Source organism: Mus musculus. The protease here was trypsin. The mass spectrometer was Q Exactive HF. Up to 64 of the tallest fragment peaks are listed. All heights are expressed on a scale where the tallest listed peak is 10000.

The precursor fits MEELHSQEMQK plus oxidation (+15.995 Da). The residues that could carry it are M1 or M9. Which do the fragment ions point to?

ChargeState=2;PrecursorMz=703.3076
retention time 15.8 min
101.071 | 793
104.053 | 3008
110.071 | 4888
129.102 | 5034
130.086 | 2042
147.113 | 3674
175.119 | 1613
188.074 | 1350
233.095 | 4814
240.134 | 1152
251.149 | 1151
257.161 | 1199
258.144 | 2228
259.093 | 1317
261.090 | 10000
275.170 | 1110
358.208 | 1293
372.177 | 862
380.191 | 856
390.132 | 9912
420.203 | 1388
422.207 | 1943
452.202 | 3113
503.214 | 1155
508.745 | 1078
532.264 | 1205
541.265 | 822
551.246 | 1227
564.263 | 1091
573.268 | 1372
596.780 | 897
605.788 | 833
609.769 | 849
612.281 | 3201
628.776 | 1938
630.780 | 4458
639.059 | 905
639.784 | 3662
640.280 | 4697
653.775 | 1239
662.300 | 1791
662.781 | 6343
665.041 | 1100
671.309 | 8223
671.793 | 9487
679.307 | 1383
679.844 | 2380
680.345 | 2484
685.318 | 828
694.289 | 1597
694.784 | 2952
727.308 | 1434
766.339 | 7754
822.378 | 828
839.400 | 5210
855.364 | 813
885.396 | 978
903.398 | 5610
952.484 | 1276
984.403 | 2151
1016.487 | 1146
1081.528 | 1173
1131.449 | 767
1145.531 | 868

M9 fits b2 at 261.090, b3 at 390.132 and y6 at 766.339; the alternative, M1, fails to. site: M9 | peptide: MEELHSQEM[+15.9949]QK.

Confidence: 99%
Fragment assignments:
ion	m/z
y1	147.113
y2	275.170
y3	422.207
y4	551.246
y5	679.307
y6	766.339
y7	903.398
y7++	452.202
y8	1016.487
y8++	508.745
y9	1145.531
y9++	573.268
b2	261.090
b3	390.132
b4	503.214
b5	640.280
b6	727.308
b7	855.364
b8	984.403
b9	1131.449
y1-H2O	129.102
y1-NH3	130.086
y2-H2O	257.161
y2-NH3	258.144
y3-CH4SO	358.208
y7-CH4SO	839.400
y7-CH4SO++	420.203
y8-CH4SO	952.484
y9-CH4SO	1081.528
y9-CH4SO++	541.265
y9-H2O++	564.263
y10-H2O++	628.776
a2	233.095
a5	612.281
prec-CH4SO++	671.309
int. LH	251.149
int. EE	259.093
int. EEL	372.177
int. ELH	380.191
immonium Q	101.071
immonium M	104.053
immonium H	110.071